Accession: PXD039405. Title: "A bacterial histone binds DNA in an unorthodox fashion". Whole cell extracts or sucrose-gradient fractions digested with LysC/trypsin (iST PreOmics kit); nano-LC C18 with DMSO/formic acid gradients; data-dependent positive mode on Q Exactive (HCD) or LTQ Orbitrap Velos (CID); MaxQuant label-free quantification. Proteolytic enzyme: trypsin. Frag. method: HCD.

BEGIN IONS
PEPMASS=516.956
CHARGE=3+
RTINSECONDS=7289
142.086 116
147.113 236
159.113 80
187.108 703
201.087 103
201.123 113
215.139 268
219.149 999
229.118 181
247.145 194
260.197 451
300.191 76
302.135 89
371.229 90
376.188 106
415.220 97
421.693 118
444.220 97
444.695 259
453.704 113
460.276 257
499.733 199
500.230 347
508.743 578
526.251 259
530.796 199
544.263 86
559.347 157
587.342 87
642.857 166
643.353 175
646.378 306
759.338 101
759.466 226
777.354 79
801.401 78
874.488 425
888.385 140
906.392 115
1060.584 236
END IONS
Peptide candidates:
1. FVEIK(+58.01)DLSVAELK, probability 75%
2. something else, probability 25%
Annotation: 147.11 is y1+, 159.11 is internal SV-CO, 187.11 is internal SV, 201.09 is internal AE, 201.12 is internal LS, 219.15 is a2+, 229.12 is internal VE, 247.15 is b2+, 260.20 is y2+, 300.19 is internal IK(+58.01), 302.14 is internal K(+58.01)D, 371.23 is y3-H2O+, 376.19 is b3+, 415.22 is internal IK(+58.01)D, 460.28 is y4+, 530.80 is y9++, 544.26 is internal EIK(+58.01)D, 559.35 is y5+, 587.34 is y10++, 642.86 is y11-H2O++, 643.35 is y11-NH3++, 646.38 is y6+, 759.47 is y7+, 874.49 is y8+, 1060.58 is y9+